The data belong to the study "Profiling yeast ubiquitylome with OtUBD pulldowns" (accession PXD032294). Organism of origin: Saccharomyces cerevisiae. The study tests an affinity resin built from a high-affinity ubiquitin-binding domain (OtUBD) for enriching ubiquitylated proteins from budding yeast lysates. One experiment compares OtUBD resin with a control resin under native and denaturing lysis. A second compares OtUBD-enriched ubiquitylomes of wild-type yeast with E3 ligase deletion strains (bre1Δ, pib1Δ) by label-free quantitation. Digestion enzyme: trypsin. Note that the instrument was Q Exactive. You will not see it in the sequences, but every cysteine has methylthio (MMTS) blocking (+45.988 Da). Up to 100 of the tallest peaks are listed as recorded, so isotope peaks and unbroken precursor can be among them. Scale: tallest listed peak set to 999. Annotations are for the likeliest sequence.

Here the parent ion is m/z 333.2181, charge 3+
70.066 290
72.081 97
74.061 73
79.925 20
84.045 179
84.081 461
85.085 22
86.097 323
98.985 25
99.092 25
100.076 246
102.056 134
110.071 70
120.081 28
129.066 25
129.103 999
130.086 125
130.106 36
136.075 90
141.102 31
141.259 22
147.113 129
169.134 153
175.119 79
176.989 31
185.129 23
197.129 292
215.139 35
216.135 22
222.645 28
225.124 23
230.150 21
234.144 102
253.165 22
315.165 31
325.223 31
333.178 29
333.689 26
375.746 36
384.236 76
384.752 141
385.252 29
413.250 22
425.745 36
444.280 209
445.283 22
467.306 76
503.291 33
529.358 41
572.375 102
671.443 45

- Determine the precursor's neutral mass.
  That works out to 996.632 Da: (m/z − 1.00728) × 3.

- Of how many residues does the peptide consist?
  The peptide is 9 residues long.

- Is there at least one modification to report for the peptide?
  No modifications to list.

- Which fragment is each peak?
  147.11 = y1; 74.06 = y1²⁺; 234.14 = y2; 444.28 = y4; 222.65 = y4²⁺; 572.38 = y5; 671.44 = y6; 384.75 = y7²⁺; 230.15 = b2; 129.10 = y1-H2O; 130.09 = y1-NH3; 216.14 = y2-H2O; 375.75 = y7-H2O²⁺; 325.22 = int(KPV); 70.07 = imm P; 72.08 = imm V; 84.08 = imm K-NH3; 86.10 = imm L/I; 85.09 = imm K-NH3 iso1; 130.11 = y1-H2O iso1; 385.25 = y7²⁺ iso1; 445.28 = y4 iso1

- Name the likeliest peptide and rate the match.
  TKPVKPLSK
Est. probability: 0.99

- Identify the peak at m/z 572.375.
  It is y5 at m/z 572.375: the last 5 residues (KPLSK), charge 1+.